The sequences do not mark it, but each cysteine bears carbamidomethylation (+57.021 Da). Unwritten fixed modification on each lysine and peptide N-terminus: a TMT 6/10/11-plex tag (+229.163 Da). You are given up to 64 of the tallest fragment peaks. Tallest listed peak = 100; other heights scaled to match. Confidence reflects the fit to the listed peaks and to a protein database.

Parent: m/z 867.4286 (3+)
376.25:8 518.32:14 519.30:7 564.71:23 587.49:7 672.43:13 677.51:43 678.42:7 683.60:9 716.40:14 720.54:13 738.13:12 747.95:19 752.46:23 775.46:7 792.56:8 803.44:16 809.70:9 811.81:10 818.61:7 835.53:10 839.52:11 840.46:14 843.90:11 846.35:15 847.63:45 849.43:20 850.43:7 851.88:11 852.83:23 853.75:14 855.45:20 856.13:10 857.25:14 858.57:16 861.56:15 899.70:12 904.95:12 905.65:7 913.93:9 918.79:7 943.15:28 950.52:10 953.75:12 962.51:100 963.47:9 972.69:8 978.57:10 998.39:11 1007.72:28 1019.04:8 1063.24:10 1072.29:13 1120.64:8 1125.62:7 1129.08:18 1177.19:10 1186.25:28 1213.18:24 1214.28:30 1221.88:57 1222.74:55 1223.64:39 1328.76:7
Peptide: NNEESPTATVAEQGEDITSK and a sodium ion in place of a proton (+21.982 Da), position not fixed by the fragments
Probability: 0.90
Other possibilities: none
Precursor neutral mass: 2599.264 Da
Marked peaks:
m/z 376.25: y1+
m/z 677.51: y4+
m/z 792.56: y5+
m/z 978.57: y7+
m/z 1328.76: y10+
m/z 899.70: y15++
m/z 943.15: y16++
m/z 1007.72: y17++
m/z 1072.29: y18++
m/z 1129.08: y19++
m/z 587.49: b3+
m/z 716.40: b4+
m/z 803.44: b5+
m/z 672.43: b11++
m/z 747.95: b12++
m/z 811.81: b13++
m/z 840.46: b14++
m/z 904.95: b15++
m/z 962.51: b16++
m/z 1019.04: b17++
m/z 861.56: precursor-H2O+++
m/z 678.42: y4+ M+1

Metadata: Sample organism: Homo sapiens. Digestion: trypsin. Measured on Orbitrap Fusion Lumos (CID). Fragments were measured at unit resolution, so match them within 0.5 m/z.